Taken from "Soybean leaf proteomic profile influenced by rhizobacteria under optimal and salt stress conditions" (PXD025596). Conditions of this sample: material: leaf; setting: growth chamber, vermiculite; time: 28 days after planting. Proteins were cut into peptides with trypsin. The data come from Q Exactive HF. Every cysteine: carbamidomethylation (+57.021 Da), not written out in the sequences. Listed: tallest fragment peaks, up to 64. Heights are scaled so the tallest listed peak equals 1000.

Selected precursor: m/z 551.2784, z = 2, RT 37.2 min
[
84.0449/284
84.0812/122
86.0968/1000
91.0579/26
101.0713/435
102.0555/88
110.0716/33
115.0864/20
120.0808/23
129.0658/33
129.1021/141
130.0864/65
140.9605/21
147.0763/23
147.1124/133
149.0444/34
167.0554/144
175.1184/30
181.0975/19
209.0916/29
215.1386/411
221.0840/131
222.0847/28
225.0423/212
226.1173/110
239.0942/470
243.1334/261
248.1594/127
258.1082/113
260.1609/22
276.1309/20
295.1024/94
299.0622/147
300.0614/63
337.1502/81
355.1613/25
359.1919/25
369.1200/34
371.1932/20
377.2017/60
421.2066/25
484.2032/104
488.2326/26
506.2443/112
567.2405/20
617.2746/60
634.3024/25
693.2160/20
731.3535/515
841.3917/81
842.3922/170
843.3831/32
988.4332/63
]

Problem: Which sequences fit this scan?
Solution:
- IEQPQEETK [90%]

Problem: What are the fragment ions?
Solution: 86.0968 (imm(L/I)), 731.3535 (y_6), 101.0713 (imm(Q)), 215.1386 (a_2), 84.0449 (imm(E-H2O)), 243.1334 (b_2), 842.3922 (y_7-NH3), 129.1021 (y_1-H2O), 147.1124 (y_1), 248.1594 (y_2), 84.0812 (imm(K-NH3)), 258.1082 (internal EQ), 506.2443 (y_4), 226.1173 (internal QP), 484.2032 (internal PQEE), 102.0555 (imm(E)), 337.1502 (internal EQP-H2O), 130.0864 (y_1-NH3), 617.2746 (y_5-NH3), 377.2017 (y_3), 488.2326 (y_4-H2O), 421.2066 (y_7-H2O 2+), 634.3024 (y_5), 355.1613 (internal EQP), 359.1919 (y_3-H2O), 371.1932 (b_3)

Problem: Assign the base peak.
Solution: The annotation at m/z 86.0968 is imm(L/I), which stands for the immonium ion of leucine or isoleucine.

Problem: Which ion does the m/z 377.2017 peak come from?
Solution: The peak at m/z 377.2017 belongs to y_3, i.e. the last 3 residues (ETK), charge 1+.

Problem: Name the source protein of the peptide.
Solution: MBD domain-containing protein (LOC100800976, A0A0R0K8M4), residues 250 to 258; the same sequence is also encoded elsewhere (other genes: 4).

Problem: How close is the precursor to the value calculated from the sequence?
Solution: Since the calculated m/z is 551.2748, the error works out to +6.6 ppm.